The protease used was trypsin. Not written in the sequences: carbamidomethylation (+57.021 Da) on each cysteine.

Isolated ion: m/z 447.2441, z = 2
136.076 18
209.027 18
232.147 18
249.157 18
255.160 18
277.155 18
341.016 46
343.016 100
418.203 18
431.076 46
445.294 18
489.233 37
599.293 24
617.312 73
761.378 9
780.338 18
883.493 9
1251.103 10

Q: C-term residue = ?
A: It is arginine (R).

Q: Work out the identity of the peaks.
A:
617.312: y5
489.233: y4
136.076: Imm-Y
232.147: y2
277.155: b2
249.157: a2

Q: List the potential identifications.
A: YLKQEGR [confident]

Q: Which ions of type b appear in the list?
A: b2.

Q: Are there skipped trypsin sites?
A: 1: after K3.